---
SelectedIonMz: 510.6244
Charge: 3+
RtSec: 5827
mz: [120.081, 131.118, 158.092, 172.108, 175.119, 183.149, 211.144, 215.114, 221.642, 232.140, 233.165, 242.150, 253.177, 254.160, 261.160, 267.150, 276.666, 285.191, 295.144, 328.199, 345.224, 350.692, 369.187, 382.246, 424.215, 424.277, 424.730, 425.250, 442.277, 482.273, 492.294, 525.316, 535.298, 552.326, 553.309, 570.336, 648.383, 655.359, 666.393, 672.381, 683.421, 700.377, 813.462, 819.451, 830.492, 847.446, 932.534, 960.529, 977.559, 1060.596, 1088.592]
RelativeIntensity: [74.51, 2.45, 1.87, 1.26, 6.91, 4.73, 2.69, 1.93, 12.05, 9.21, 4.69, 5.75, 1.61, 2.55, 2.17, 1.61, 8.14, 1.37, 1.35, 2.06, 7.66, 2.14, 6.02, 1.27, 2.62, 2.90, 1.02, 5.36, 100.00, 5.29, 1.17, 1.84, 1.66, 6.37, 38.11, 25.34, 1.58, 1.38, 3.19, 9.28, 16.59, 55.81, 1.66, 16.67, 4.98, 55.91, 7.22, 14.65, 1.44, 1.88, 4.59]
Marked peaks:
175.119  y1 +R
232.140  y2 +G
345.224  y3 +L
442.277  y4 +P
221.642  y4^2
570.336  y5 +Q
683.421  y6 +L
830.492  y7 +F
977.559  y8 +F
254.160  b2 +RP
369.187  b3 +D
482.273  b4 +L
553.309  b5 +A
700.377  b6 +F
350.692  b6^2
847.446  b7 +F
960.529  b8 +L
1088.592  b9 +Q
158.092  y1-17
215.114  y2-17
328.199  y3-17
425.250  y4-17
666.393  y6-17
813.462  y7-17
535.298  b5-18
525.316  a5
672.381  a6
819.451  a7
932.534  a8
1060.596  a9
183.149  int PL-28
211.144  int PL
233.165  int FL-28
242.150  int LQ
261.160  int FL
267.150  int FF-28
295.144  int FF
120.081  immonium F
ID: RPDLAFFLQPLGR
ID confidence: 99%
Modified residues: none
Elemental formula: C72H112N20O17
Calculated mass: 1528.8514 Da
Share of listed intensity explained: 94%
Cleavages seen: 11 of 12
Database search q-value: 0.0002
Measured neutral mass: 1528.851 Da
Residues whose order the peaks leave open: R1-P2

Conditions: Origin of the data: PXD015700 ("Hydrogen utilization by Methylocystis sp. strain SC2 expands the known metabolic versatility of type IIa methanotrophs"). The sample was prepared from Methylocystis hydrogenophila. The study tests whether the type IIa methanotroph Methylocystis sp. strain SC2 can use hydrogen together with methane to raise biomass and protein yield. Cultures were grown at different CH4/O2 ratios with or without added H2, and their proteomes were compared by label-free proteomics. Sample conditions: strain: SC2; material: cells. Digestion enzyme: trypsin. Spectra were acquired on Q Exactive.